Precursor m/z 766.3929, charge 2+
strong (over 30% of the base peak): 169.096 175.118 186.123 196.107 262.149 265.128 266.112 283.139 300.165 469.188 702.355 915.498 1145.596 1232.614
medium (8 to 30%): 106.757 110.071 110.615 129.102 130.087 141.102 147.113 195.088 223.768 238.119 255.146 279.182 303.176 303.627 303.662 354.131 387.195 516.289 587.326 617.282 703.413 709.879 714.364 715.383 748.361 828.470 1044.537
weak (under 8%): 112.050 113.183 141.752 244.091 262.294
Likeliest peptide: NK[Carbamidomethyl]STESLQANVQR
Match probability: 65%
Not ruled out: [Carbamidomethyl]-NKSTESLQANVQR, 10%; something unlisted, 25%
The peaks do not settle the modification site.
Assigned peaks, taking the likeliest candidate: 175.118 is y1, 283.139 is b2-NH3, 300.165 is b2, 303.176 is y2, 387.195 is b3, 516.289 is y4, 587.326 is y5, 617.282 is b5, 715.383 is y6, 828.470 is y7, 915.498 is y8, 1044.537 is y9, 1145.596 is y10, 1232.614 is y11

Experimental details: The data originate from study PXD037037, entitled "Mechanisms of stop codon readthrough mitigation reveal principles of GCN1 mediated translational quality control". Species listed for the study: Caenorhabditis elegans and Homo sapiens. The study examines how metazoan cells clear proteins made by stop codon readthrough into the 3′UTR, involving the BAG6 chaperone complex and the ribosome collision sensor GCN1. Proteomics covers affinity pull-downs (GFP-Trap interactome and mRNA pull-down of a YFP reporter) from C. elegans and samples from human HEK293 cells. Protein cleavage by trypsin. Mass spectrometer: Q Exactive HF. Fragmentation method: HCD.